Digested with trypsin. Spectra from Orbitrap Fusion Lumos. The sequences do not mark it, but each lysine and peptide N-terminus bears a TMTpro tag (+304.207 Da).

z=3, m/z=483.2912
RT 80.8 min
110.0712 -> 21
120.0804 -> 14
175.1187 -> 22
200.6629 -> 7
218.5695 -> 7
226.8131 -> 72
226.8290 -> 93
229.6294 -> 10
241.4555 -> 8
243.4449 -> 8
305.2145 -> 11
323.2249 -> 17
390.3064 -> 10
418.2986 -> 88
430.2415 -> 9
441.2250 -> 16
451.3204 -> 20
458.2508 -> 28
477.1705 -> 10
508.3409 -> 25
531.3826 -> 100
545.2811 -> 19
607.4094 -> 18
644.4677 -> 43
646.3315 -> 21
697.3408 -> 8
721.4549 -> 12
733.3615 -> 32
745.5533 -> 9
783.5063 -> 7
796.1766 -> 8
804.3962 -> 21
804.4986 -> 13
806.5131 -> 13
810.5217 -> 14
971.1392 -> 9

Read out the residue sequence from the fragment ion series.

Precursor: m/z 483.2912; charge: 3+; neutral mass: 1446.852 Da.

Starting from water plus a proton (19.018), the y series reads from the C-terminus:
y1 175.1187: +156.1009 = R
y3 458.2508: +283.1321 = maybe P + W; order not shown
y4 545.2811: +87.0303 = S
y5 646.3315: +101.0504 = T
y6 733.3615: +87.0300 = S
y7 804.3962: +71.0347 = A
What remains between the final y ion and the whole peptide (MH+)? 643.46 = a gap (residues unknown)

The b ladder begins at 1.007 (a proton) and is read from the N-terminus:
b1 418.2986: +417.2913 = L/I with the terminal +304.21
b2 531.3826: +113.0840 = L/I
b3 644.4677: +113.0851 = L/I

That gives LLLASTS<gap 283.1321>R; these steps do not settle the rest. L is written for L/I.

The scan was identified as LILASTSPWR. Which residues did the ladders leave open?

The gap of 283.1321 is PW, calculated 283.132.
Total: 1446.852 Da calculated, 1446.852 Da from the precursor.

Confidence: 99%
What each peak is:
m/z 175.1187: y1
m/z 229.6294: y3 2+
m/z 305.2145: tag ion
m/z 390.3064: a1
m/z 418.2986: b1
m/z 441.2250: y3-NH3
m/z 458.2508: y3
m/z 531.3826: b2
m/z 545.2811: y4
m/z 644.4677: b3
m/z 646.3315: y5
m/z 733.3615: y6
m/z 804.3962: y7